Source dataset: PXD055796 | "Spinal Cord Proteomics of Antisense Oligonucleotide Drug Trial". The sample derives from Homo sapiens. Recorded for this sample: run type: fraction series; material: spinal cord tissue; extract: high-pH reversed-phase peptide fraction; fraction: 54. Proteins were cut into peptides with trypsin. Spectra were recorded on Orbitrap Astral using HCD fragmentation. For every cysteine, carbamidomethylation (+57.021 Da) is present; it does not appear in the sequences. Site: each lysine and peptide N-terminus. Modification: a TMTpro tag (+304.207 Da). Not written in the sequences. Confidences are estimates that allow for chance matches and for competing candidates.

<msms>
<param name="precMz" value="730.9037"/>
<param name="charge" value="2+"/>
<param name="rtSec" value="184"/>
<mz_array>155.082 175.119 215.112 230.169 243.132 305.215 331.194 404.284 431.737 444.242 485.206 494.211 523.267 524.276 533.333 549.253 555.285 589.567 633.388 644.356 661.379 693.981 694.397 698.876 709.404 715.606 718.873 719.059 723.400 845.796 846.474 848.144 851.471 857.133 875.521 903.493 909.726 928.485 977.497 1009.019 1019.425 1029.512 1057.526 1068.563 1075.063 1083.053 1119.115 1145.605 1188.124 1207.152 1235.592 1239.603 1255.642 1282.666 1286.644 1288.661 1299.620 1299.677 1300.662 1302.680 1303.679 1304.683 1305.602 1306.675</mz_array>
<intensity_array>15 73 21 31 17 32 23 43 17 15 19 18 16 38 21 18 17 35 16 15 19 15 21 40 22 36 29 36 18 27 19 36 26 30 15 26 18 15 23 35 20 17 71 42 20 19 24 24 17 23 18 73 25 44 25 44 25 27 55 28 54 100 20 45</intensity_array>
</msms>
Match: VEQIEAGTPGR
Est. probability: 99%
Modifications: only the fixed ones
Chemical formula: C56[13C]7H106N16[15N]2O21
Precursor error: -1.8 ppm
Matched intensity: 20%
Bonds covered: 5 of 10
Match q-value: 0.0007
From protein: Thioredoxin reductase 1, cytoplasmic (TXNRD1, Q16881)
Position in protein: 406-416
Observed mass: 1459.793 Da
Peak assignments: 175.119 -> y1+, 1057.526 -> y10+, 404.284 -> b1+, 305.215 -> tag ion, 903.493 -> b5+, 533.333 -> b2+, 215.112 -> y2-NH3+, 661.379 -> b3+, 633.388 -> a3+, 875.521 -> a5+, 928.485 -> y9+, 644.356 -> b3-NH3+